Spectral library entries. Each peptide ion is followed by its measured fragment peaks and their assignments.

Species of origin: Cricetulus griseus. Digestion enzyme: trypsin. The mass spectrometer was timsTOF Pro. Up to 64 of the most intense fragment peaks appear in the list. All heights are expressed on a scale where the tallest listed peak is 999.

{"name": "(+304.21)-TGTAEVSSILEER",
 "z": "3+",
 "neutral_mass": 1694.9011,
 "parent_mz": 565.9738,
 "mzs": [102.058, 112.090, 115.077, 120.080, 145.099, 147.078, 154.062, 158.093, 173.125, 175.118, 201.109, 225.136, 227.108, 231.136, 251.248, 255.250, 257.253, 261.269, 263.276, 267.290, 269.125, 271.117, 275.184, 279.138, 281.138, 288.183, 304.160, 305.216, 333.177, 337.177, 361.187, 365.221, 369.193, 373.240, 398.170, 405.259, 406.266, 433.206, 445.259, 485.256, 520.305, 529.261, 536.347, 546.300, 563.337, 564.330, 590.367, 607.369, 611.346, 617.372, 635.366, 659.372, 711.368, 736.411, 746.403, 764.405, 766.426, 798.391, 803.428, 815.430, 833.433, 883.532, 925.560, 932.495],
 "intensities": [191, 48, 46, 72, 47, 146, 99, 271, 359, 286, 67, 63, 143, 121, 658, 840, 999, 978, 992, 926, 47, 73, 68, 56, 194, 52, 119, 37, 95, 76, 80, 114, 37, 77, 40, 38, 117, 55, 40, 63, 52, 61, 126, 512, 60, 400, 37, 202, 53, 131, 358, 210, 40, 200, 211, 546, 63, 59, 48, 67, 477, 47, 47, 118],
 "assignment": ["", "", "", "", "", "", "", "y1-NH3", "", "y1", "", "", "", "", "", "", "", "", "", "", "", "", "", "", "", "", "y2", "intact tag", "", "", "", "", "", "", "", "", "b1", "y3", "", "internal-ILEE", "", "y4-NH3", "", "", "", "b3", "", "a4", "", "", "b4", "y5", "", "a5", "y6", "b5", "", "", "", "y7-H2O", "y7", "", "", "y8"]}
Confidence: very high